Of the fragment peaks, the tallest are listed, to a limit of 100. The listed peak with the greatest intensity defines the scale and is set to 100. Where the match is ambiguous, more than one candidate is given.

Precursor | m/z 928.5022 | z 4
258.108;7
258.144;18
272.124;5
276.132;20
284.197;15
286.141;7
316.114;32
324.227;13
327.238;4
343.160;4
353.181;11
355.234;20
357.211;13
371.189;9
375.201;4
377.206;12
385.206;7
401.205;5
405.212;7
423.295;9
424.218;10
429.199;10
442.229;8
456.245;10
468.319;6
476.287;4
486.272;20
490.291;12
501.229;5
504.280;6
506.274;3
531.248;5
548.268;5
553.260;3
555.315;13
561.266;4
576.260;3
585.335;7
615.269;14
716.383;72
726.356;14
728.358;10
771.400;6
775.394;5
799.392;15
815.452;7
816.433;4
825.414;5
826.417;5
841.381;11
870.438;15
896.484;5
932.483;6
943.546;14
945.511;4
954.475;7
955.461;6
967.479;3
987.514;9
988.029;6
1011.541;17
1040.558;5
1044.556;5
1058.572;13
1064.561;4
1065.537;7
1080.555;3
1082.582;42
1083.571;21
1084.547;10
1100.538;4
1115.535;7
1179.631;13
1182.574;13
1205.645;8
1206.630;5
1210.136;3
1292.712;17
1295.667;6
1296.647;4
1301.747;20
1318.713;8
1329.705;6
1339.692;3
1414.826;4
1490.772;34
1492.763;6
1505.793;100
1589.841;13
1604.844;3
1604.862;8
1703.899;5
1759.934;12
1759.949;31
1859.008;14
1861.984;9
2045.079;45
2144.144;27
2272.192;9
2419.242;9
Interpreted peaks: y(3) = 377.206, y(4) = 490.291, y(6) = 716.383, y(7) = 815.452, y(8) = 943.546, y(9) = 1058.572, y(10) = 1205.645, y(11) = 1318.713, y(13) = 1490.772, y(14) = 1589.841, y(16) = 1759.949, y(17) = 1859.008, y(18)²⁺ = 987.514, y(19) = 2045.079, y(20) = 2144.144, y(21) = 2272.192, y(22) = 2419.242, y(22)²⁺ = 1210.136, b(3) = 284.197, b(4) = 355.234, b(5) = 468.319, b(10) = 1011.541, b(10)²⁺ = 506.274, b(11) = 1082.582, b(12) = 1179.631, b(13) = 1292.712, y(2)-H2O = 258.144, y(9)-H2O = 1040.558, y(28)-NH3²⁺ = 1492.763, b(11)-H2O = 1064.561, b(11)-NH3 = 1065.537, a(4) = 327.238, internal-ADA = 258.108, internal-DVG = 272.124, internal-FQ = 276.132, internal-VAD = 286.141, internal-ADVG = 343.160, internal-FQV = 375.201, internal-VADV = 385.206, internal-PIFQ = 486.272, internal-LFDK = 504.280, internal-PIFQV = 585.335
Assignment: VIAAINKDADAPIFQVADVGLVGDLFDKVPELTEK (confidence 99%)
Share of listed intensity explained: 51% | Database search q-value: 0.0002 | Measured neutral mass: 3709.980 Da | Order taken from the database: V1-A3, N6-D10, G20-L21, G23-D24, P30-E31, T33-K35

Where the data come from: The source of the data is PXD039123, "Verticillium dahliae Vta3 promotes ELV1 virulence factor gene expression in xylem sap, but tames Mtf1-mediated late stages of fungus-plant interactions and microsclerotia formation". The sample under study is from Verticillium dahliae JR2. Recorded for this sample: strain: JR2; material: mycelium; medium: potato dextrose medium; time: 5 days growth; extract: GFP-Trap pull-down eluate. Digestion: trypsin. The instrument was Q Exactive HF. The software merged each recognised isotope cluster into one peak at charge 1.